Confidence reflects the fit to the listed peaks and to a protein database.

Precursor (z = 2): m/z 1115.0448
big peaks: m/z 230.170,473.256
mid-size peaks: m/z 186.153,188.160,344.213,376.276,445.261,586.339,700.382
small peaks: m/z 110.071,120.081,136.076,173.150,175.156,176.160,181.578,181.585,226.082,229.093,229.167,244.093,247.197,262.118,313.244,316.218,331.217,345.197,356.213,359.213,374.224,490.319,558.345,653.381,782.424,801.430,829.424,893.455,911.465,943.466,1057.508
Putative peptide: (tmt)-NEINENNFNEEYNK(tmt) [99%]
Matched intensity: 82%
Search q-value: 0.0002
Taxon: Plasmodium falciparum
Residues whose order the peaks leave open: F8-N9
Labelled peaks:
230.170  whole tag
473.256  b2
445.261  a2
344.213  b1
376.276  y1
586.339  b3
700.382  b4
316.218  a1
490.319  y2
829.424  b5
653.381  y3
244.093  int NE
558.345  a3
943.466  b6
1057.508  b7
782.424  y4
801.430  a5
226.082  int NE-18
120.081  immonium F
136.076  immonium Y
262.118  int NF
229.093  int NN
911.465  y5
893.455  y5-18

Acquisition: Origin (species): Plasmodium falciparum 3D7. Digestion was done with trypsin. The peptide ions were fragmented by HCD; the mass spectrometer was Orbitrap Eclipse.